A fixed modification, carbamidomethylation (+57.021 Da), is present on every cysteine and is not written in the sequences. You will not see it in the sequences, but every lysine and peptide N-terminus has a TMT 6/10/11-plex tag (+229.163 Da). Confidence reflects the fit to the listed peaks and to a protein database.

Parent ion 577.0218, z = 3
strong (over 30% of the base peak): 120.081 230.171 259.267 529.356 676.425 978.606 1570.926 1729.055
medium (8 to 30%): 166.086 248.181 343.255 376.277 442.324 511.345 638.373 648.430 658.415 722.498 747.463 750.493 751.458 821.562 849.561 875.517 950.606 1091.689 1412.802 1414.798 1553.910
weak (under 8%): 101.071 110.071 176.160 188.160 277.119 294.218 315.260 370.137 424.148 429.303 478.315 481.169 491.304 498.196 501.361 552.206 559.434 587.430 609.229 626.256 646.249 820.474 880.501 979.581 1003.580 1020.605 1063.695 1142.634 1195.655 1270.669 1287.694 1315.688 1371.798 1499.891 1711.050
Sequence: KYVELFDK
Posterior probability: 0.99
Chemical formula: C74[13C]12H136N13[15N]3O20
Theoretical neutral mass: 1728.0430 Da
Matched intensity: 39%
Protein: Spore coat polysaccharide biosynthesis protein SpsB (spsB, P39622)
Taxon: Bacillus subtilis
Precursor neutral mass: 1728.044 Da
Order taken from the database: none
Assignments:
  120.081 immonium F
  230.171 intact tag
  294.218 b1 2+
  376.277 y1
  491.304 y2
  559.434 a1
  587.430 b1
  638.373 y3
  722.498 a2
  750.493 b2
  751.458 y4
  821.562 a3
  849.561 b3
  880.501 y5
  950.606 a4
  978.606 b4
  1063.695 a5
  1091.689 b5
  1142.634 y7
  1729.055 prec

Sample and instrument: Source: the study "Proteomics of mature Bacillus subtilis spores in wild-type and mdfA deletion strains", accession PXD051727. Species sampled: Bacillus subtilis PY79. Digestion: trypsin. For these measurements the instrument was Orbitrap Fusion.